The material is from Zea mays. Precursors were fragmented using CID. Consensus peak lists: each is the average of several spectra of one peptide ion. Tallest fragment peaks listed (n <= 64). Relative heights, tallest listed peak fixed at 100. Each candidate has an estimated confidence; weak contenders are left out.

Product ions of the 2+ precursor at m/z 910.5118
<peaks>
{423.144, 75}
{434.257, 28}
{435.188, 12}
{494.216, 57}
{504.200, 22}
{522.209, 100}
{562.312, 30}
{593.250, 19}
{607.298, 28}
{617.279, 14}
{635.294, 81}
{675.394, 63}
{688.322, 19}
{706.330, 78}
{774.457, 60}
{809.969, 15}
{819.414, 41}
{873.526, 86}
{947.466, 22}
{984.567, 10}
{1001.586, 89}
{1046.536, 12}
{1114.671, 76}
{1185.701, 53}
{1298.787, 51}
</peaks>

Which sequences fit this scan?
SDYGVLALQVVIQSTVK
Confidence: 0.99

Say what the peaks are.
434.257 = y4, 562.312 = y5, 675.394 = y6, 774.457 = y7, 873.526 = y8, 1001.586 = y9, 1114.671 = y10, 1185.701 = y11, 1298.787 = y12, 423.144 = b4, 522.209 = b5, 635.294 = b6, 706.330 = b7, 819.414 = b8, 947.466 = b9, 1046.536 = b10, 984.567 = y9-NH3, 504.200 = b5-H2O, 617.279 = b6-H2O, 688.322 = b7-H2O, 494.216 = a5, 607.298 = a6, 435.188 = internal-DYGV

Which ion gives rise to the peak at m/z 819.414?
What appears at m/z 819.414 is b8, namely the first 8 residues (SDYGVLAL), charge 1+.